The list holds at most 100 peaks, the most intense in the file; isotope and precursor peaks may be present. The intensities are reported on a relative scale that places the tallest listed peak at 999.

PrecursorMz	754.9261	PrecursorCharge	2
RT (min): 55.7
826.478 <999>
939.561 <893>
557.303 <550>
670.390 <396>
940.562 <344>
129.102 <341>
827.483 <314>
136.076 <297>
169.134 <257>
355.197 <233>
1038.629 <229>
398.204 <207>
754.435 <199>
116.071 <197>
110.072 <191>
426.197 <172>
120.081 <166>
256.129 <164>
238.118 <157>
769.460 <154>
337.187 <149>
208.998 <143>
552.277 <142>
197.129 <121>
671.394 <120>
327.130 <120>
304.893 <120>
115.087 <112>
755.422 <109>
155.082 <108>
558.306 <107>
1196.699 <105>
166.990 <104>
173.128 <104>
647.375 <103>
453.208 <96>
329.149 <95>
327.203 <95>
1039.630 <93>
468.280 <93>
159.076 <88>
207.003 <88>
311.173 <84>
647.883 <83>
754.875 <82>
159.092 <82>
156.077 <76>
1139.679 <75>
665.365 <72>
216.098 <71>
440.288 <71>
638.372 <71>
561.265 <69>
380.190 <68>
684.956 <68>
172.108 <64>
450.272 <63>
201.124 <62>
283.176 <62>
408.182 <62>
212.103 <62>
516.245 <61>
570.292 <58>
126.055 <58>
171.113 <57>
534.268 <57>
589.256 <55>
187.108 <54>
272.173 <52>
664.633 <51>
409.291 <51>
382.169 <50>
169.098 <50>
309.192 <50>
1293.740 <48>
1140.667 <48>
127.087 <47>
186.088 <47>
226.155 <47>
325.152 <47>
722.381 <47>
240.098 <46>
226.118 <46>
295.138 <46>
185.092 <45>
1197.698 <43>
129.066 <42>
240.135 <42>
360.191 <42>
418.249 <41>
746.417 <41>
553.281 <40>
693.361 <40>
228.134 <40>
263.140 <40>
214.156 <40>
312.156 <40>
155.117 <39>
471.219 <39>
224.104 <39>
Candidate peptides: {"AGSPGTVIGVLPSTRP": "very strong, 99%"}
Precursor mass error: +1.2 ppm
Bond coverage: 12 of 15
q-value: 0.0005
Neutral mass: 1507.838 Da
Stretches of unproven order: A1-G2, P12-T14
Annotation:
  116.071 y1
  127.087 int PG-CO
  129.066 b2
  155.082 int PG
  159.076 int GT
  171.113 int IG
  173.128 int TV-CO
  185.092 int SP
  201.124 int TV
  216.098 b3
  238.118 int PGT-H2O
  256.129 int PGT
  272.173 y2
  295.138 b4-H2O
  355.197 int PGTV
  453.208 b6-H2O
  468.280 int PGTVI
  471.219 b6
  552.277 b7-H2O
  553.281 b7-H2O iso1
  557.303 y5
  558.306 y5 iso1
  570.292 b7
  638.372 y13-H2O^2
  647.375 y13^2
  665.365 b8-H2O
  670.390 y6
  671.394 y6 iso1
  722.381 b9-H2O
  746.417 prec-NH3^2
  769.460 y7
  826.478 y8
  827.483 y8 iso1
  939.561 y9
  940.562 y9 iso1
  1038.629 y10
  1039.630 y10 iso1
  1139.679 y11
  1196.699 y12
  1197.698 y12 iso1
  1293.740 y13

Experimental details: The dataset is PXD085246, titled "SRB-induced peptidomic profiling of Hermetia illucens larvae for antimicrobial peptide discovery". Species of origin: Hermetia illucens. Whole larvae collected 24 h after injection were ground in liquid nitrogen and lysed in 8 M urea with protease inhibitor, sonicated and centrifuged; peptides were collected by ultrafiltration and analysed by EASY-nLC 1200 nanoLC-MS/MS on a Q Exactive HF-X. Conditions of this sample: material: whole larvae; time: fifth-instar larvae, 24 h after challenge; treatment: untreated control; extract: 8 M urea lysate, ultrafiltration filtrate (peptides). No protease step here; the peptides were measured undigested. Data were collected with HCD fragmentation on Q Exactive HF-X.